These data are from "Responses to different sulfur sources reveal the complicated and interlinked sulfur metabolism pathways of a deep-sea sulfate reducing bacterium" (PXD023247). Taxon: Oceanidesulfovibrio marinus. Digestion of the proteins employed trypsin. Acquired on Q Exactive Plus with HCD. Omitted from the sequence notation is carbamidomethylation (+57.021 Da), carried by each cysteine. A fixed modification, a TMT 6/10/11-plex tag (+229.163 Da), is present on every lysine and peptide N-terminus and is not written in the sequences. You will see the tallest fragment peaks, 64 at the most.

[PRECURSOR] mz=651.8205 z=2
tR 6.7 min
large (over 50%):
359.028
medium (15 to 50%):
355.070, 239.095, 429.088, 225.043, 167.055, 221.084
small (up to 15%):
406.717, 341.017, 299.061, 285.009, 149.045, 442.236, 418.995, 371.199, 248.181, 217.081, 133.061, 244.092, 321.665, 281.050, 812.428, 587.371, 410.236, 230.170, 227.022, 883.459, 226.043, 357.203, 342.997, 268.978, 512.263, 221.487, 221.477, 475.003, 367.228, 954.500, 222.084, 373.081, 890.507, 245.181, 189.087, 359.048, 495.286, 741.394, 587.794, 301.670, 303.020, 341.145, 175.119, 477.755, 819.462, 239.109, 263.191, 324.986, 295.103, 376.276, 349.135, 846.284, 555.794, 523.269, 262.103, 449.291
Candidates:
  HQM[Oxidation]VAAASEN 0.90
Modifications: oxidation on M3
Precursor error: +2.1 ppm
Explained intensity: 14%
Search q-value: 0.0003
Cleavage: one end was not made by the enzyme
Peak assignments: y1 = 133.061 | y2 = 262.103 | y3 = 349.135 | b1 = 367.228 | b2 = 495.286 | b4 = 741.394 | b5 = 812.428 | b5(2+) = 406.717 | b6 = 883.459 | b6(2+) = 442.236 | b7 = 954.500 | b7(2+) = 477.755 | y2-H2O = 244.092 | b6-CH4SO = 819.462 | b7-CH4SO = 890.507 | b8-H2O(2+) = 512.263 | cleaved tag = 230.170